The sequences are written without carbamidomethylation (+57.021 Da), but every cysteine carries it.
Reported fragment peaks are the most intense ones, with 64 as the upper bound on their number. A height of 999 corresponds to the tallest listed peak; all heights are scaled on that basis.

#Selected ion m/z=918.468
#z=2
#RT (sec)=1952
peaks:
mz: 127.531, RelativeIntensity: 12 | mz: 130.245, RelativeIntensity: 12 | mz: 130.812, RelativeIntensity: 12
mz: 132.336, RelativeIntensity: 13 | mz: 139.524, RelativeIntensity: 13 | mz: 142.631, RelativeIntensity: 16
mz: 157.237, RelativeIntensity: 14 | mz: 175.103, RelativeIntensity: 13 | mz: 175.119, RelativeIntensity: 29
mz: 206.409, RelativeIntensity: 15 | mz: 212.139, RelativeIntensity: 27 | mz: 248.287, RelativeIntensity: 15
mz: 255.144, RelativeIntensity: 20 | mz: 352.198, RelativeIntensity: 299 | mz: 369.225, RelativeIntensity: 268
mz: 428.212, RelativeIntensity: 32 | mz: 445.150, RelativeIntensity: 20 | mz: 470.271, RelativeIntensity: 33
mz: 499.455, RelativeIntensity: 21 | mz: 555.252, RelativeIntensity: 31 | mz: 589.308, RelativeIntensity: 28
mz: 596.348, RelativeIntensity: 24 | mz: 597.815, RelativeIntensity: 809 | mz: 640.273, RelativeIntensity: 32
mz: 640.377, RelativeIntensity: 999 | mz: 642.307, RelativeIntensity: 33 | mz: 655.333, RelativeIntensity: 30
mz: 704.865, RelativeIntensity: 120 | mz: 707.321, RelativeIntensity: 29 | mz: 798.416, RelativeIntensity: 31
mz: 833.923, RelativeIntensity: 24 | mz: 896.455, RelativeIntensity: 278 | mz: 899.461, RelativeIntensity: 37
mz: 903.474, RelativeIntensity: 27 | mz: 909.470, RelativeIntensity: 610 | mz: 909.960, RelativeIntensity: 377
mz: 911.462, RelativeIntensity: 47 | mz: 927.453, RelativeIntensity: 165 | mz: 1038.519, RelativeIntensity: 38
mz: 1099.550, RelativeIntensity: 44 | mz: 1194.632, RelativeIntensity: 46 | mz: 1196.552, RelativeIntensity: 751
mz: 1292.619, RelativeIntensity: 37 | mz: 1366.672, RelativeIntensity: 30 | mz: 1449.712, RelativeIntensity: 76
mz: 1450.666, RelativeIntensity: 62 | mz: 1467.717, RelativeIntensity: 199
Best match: IGQQ[+0.9840]VDREPGDVATPPR, 50% / IGQ[+0.9840]QVDREPGDVATPPR, 45%
Localization is not certain.
Protein match: Origin recognition complex subunit 6 (ORC6, Q9Y5N6) | Protein positions: 182-198 | Observed mass: 1834.921 Da
Peak assignments for the first candidate:
- y1, 175.12
- y2-NH3, 255.14
- y3-NH3, 352.20
- y3, 369.23
- b4, 428.21
- y4, 470.27
- y11-NH3^2+, 589.31
- y11^2+, 597.82
- y6, 640.38
- b6, 642.31
- y12^2+, 655.33
- y13^2+, 704.87
- b7, 798.42
- a8, 899.46
- y9, 909.47
- parent-NH3^2+, 909.96
- b8, 927.45
- y10, 1038.52
- y11, 1194.63
- b11, 1196.55
- y12-NH3, 1292.62
- b13, 1366.67
- b14-H2O, 1449.71
- b14-NH3, 1450.67
- b14, 1467.72

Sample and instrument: The material is from Homo sapiens. Protease for the digest: trypsin. Fragmentation used: HCD.